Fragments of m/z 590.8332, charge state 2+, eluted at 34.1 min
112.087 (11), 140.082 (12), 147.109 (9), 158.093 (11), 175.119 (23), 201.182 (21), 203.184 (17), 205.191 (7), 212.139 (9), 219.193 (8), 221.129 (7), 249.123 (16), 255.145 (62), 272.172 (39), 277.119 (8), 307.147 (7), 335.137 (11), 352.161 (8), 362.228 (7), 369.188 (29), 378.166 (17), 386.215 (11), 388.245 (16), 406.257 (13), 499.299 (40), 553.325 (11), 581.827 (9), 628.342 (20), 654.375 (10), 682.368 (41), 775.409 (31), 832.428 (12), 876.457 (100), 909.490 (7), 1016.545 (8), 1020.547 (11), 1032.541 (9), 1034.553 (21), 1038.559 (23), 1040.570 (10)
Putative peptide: (itraq8)-TFEINPR - almost certain
Formula: C46[13C]7H85N14[15N]O15
Calculated mass: 1179.6555 Da
Precursor mass error: -3.1 ppm
Explained intensity: 53%
Backbone bonds with an ion: 6 of 6
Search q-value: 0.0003
Neutral mass: 1179.652 Da
What each peak is: 112.087 (immonium R-NH3), 158.093 (y_1-NH3), 175.119 (y_1), 249.123 (FE-CO internal), 255.145 (y_2-NH3), 272.172 (y_2), 277.119 (FE internal), 369.188 (y_3-NH3), 386.215 (y_3), 406.257 (b_1), 499.299 (y_4), 553.325 (b_2), 581.827 (precursor-H2O++), 628.342 (y_5), 654.375 (a_3), 682.368 (b_3), 775.409 (y_6), 909.490 (b_5)

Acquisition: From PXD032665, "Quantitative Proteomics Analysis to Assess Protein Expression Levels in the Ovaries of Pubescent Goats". Sample from Capra hircus. Sample details: strain: Anhui white goat; material: ovary; itraq mix: prepubertal and pubertal ovaries. Protein digestion was performed with trypsin. Spectra from Q Exactive HF.